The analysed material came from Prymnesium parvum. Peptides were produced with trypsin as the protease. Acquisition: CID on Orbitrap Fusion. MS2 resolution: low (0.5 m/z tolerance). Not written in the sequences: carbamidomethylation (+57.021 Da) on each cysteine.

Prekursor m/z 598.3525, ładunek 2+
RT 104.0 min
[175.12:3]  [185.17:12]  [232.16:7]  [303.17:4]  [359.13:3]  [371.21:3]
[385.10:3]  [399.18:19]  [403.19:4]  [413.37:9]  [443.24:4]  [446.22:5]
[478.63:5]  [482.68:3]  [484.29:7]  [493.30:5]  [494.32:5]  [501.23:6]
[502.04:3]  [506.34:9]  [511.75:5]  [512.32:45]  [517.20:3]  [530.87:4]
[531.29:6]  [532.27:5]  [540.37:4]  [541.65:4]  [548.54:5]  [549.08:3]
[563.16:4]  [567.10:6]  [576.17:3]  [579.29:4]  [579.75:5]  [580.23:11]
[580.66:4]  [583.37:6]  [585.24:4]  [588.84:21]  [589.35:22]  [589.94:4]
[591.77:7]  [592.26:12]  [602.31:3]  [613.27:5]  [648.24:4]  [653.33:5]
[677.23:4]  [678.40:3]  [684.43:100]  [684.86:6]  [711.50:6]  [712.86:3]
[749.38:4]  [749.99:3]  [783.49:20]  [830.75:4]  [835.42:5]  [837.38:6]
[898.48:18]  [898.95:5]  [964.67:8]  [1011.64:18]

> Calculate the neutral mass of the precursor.
1194.690 Da, obtained as 2 × (m/z − 1.00728).

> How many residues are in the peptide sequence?
Residue count: 11.

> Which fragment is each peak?
175.12 -> y1 +R, 232.16 -> y2 +G, 684.43 -> y6, 783.49 -> y7 +V, 898.48 -> y8 +D, 1011.64 -> y9 +L, 506.34 -> y9++, 185.17 -> b2 +IA, 413.37 -> b4 +LD, 512.32 -> b5 +V, 964.67 -> b9, 494.32 -> b5-H2O, 589.35 -> parent-H2O++

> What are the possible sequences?
IALDVPELLGR (firm)

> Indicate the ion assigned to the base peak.
The peak at m/z 684.43 is the ion y6, which here means the last 6 residues (PELLGR), charge 1+.

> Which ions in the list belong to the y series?
y1, y2, y6, y7, y8 and y9.

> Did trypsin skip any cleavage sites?
Missed cleavages: none.

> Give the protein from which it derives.
Uncharacterized protein (AB1Y20_014933, A0AB34JYM8), residues 77 to 87.